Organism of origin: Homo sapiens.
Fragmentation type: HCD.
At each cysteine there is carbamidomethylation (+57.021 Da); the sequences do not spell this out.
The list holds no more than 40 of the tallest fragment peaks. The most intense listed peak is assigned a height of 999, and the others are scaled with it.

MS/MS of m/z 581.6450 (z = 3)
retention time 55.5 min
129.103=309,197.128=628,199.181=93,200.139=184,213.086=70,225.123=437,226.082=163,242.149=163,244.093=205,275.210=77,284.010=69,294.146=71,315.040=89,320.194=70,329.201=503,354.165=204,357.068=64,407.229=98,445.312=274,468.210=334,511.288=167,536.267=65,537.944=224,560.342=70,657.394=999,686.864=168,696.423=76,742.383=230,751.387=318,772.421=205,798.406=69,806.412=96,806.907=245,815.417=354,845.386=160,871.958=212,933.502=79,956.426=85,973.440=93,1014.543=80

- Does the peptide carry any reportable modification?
  No, none.

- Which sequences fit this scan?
  IQETEKELDPDGLKK, probability 0.99

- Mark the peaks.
  129.103: y(1)-H2O
213.086: int DP
225.123: b(2)-NH3
242.149: b(2)
275.210: y(2)
320.194: y(6)-H2O²⁺
329.201: y(6)²⁺
354.165: b(3)-NH3
445.312: y(4)
511.288: int PDGLK
560.342: y(5)
657.394: y(6)
686.864: y(12)²⁺
742.383: y(13)-H2O²⁺
751.387: y(13)²⁺
772.421: y(7)
806.412: y(14)-H2O²⁺
806.907: y(14)-NH3²⁺
815.417: y(14)²⁺
871.958: precursor²⁺
1014.543: y(9)